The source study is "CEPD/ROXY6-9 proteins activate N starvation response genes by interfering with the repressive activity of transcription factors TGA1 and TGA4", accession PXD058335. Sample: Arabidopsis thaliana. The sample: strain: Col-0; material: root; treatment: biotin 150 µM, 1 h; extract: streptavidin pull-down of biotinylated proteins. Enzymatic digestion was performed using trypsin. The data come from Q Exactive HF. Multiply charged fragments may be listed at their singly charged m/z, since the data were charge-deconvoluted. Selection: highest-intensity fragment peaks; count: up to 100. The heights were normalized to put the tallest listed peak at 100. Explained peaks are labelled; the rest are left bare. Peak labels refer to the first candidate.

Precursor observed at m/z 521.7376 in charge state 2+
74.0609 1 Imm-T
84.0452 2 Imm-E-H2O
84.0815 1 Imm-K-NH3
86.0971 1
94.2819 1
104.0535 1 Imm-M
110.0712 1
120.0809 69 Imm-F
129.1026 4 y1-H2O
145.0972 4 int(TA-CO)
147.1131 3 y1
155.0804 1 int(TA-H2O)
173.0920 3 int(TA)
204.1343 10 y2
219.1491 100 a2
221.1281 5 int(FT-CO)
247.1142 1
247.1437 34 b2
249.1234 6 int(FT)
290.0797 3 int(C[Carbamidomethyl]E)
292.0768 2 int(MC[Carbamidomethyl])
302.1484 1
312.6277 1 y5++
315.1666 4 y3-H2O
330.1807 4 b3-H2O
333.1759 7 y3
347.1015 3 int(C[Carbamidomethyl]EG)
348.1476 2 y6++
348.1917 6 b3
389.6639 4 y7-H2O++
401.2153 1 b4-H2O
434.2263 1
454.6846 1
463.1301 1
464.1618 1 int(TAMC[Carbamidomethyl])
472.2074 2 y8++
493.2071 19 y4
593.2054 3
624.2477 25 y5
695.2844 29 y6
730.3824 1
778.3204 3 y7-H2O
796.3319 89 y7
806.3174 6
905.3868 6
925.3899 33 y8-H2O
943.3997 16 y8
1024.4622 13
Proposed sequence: VFTAMC[Carbamidomethyl]EGK, probability 0.99
PTMs: carbamidomethylation on C6
Chemical formula: C44H71N11O14S2
Bonds covered: 8 of 8
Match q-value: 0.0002
Precursor neutral mass: 1041.461 Da
Residues the ladder does not order: none